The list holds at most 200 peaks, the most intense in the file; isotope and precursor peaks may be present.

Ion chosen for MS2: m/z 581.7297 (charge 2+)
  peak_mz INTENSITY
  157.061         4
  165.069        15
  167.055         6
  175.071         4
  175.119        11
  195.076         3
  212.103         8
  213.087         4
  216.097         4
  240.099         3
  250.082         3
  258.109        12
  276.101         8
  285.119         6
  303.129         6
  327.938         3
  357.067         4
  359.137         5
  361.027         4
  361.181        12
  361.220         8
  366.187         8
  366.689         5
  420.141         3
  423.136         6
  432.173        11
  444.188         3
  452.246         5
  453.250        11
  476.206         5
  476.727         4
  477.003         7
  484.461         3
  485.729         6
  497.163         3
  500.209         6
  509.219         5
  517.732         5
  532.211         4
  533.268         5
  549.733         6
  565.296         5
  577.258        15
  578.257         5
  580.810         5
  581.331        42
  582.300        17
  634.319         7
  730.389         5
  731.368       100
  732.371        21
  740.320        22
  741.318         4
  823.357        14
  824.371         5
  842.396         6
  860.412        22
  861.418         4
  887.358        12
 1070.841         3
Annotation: 175.119 y(1) | 361.181 y(3) | 476.206 y(4) | 577.258 y(5) | 740.320 y(6) | 887.358 y(7) | 276.101 b(2) | 423.136 b(3) | 823.357 y(7)-CH4SO | 212.103 b(2)-CH4SO | 359.137 b(3)-CH4SO | 549.733 precursor-CH4SO²⁺ | 578.257 y(5) iso1 | 741.318 y(6) iso1
Call: M[Oxidation]QM[Oxidation]YTDGER - 0.99
Share of listed intensity explained: 24%
Precursor neutral mass: 1161.445 Da
Residues whose order the peaks leave open: M1-Q2, G7-E8

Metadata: Sample source (organism): Aquifex aeolicus. Peptides were generated by digestion with trypsin. Recorded with HCD fragmentation (instrument: Q Exactive).